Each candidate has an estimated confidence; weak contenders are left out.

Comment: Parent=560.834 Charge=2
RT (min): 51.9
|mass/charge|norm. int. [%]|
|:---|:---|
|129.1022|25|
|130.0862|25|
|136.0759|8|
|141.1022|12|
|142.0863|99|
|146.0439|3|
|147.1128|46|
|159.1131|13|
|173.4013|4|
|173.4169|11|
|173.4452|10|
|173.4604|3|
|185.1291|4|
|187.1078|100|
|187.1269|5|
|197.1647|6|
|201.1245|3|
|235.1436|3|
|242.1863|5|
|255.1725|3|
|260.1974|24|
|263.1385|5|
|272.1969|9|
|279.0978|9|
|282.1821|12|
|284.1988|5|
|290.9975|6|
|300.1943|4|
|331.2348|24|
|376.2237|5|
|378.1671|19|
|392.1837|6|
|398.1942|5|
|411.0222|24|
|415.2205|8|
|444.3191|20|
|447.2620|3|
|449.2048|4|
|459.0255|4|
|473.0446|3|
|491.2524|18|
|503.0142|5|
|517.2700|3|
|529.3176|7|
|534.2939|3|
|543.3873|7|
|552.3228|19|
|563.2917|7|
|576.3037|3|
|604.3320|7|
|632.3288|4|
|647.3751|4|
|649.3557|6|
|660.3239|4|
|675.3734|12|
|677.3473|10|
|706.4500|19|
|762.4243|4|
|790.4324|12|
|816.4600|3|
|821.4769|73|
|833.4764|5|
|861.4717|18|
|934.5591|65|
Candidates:
#1 K[Carboxymethyl]LDYVLALK, likely, 75%
Assignments: y1-18 129.1022 | y1-17 130.0862 | imm(Y) 136.0759 | y1 147.1128 | a1 159.1131 | int LA 185.1291 | int YV-28 235.1436 | y2-18 242.1863 | y2 260.1974 | int YV 263.1385 | y5^2 272.1969 | int DY 279.0978 | b2-18 282.1821 | int VLA 284.1988 | b2 300.1943 | y3 331.2348 | int YVL 376.2237 | int DYV 378.1671 | int LDY 392.1837 | b3-17 398.1942 | b3 415.2205 | y4 444.3191 | int YVLA 447.2620 | int LDYV 491.2524 | y5 543.3873 | parent-17^2 552.3228 | a5 649.3557 | b5-17 660.3239 | b5 677.3473 | y6 706.4500 | b6 790.4324 | y7 821.4769 | a7 833.4764 | b7 861.4717 | y8 934.5591

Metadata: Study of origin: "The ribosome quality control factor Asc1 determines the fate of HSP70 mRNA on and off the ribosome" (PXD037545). The analysed material came from Saccharomyces cerevisiae. Sample details: strain: BY4741; material: cell lysate; genotype: Asc1-3xFLAG tagged; treatment: heat shock 42°C; time: 1 h; medium: YPD; extract: anti-FLAG immunoprecipitation. The proteins had been digested by trypsin. What were the spectra measured on? Orbitrap Fusion.